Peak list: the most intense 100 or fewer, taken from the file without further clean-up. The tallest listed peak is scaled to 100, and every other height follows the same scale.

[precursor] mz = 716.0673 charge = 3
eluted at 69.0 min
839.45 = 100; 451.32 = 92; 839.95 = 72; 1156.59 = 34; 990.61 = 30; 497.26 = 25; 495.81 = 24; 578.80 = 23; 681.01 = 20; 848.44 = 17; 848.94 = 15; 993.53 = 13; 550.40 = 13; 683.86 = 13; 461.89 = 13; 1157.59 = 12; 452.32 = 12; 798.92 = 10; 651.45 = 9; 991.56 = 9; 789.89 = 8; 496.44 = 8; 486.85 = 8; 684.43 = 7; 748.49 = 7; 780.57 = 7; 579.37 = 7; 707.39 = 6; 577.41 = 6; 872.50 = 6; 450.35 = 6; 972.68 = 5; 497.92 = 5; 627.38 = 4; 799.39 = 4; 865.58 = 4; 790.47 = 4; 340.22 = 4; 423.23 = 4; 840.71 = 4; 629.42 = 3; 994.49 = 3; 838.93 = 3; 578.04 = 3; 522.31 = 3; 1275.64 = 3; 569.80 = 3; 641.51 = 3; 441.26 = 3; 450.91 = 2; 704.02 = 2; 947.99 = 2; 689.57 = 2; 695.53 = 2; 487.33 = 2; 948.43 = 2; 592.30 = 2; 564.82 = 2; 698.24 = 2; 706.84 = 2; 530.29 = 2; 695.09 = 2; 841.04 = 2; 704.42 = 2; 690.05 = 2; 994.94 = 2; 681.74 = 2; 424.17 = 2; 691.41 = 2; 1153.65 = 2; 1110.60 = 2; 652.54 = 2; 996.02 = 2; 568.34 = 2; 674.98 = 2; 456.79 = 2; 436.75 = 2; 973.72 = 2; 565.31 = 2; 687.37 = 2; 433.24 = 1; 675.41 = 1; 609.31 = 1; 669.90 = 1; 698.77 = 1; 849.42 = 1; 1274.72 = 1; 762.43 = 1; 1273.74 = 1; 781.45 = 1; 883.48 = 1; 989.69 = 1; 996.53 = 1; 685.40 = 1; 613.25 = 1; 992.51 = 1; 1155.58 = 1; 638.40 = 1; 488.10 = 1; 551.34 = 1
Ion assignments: b14-H2O²⁺ = 839.45, y1 = 451.32, b9 = 1156.59, y6 = 990.61, b8²⁺ = 497.26, y6²⁺ = 495.81, b9²⁺ = 578.80, b14²⁺ = 848.44, b8 = 993.53, y2 = 550.40, b11²⁺ = 683.86, b7²⁺ = 461.89, b9 iso1 = 1157.59, y1 iso1 = 452.32, b13²⁺ = 798.92, y3 = 651.45, y6 iso1 = 991.56, b13-H2O²⁺ = 789.89, y4 = 780.57, y7²⁺ = 577.41, y6-H2O = 972.68, b10²⁺ = 627.38, b6 = 865.58, b8 iso1 = 994.49, b9-H2O²⁺ = 569.80, y9²⁺ = 641.51, b3 = 592.30, y3 iso1 = 652.54, y6-H2O iso1 = 973.72, y4 iso1 = 781.45, y2 iso1 = 551.34
Suggested sequence: (+304.21)-SAESSVGAYPIETVK(+304.21)
How sure: firm, 99%
Modifications: a TMTpro tag on the N-terminus and a TMTpro tag on K15; Calculated monoisotopic mass: 2145.1814 Da; Precursor mass error: -0.6 ppm; Explained intensity: 64%; Neutral mass: 2145.180 Da; Termini: one end was not made by the enzyme; Order not fixed by the main ion series: S1-E3, S4-V6

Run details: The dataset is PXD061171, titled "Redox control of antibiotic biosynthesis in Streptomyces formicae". The sample was obtained from Streptomyces formicae. Sample details: material: whole-cell biomass; medium: SFM agar; time: 5 days growth. Digest: trypsin. Run on Orbitrap Eclipse, fragmented with CID. The fragment scans are low resolution (about ±0.5 m/z).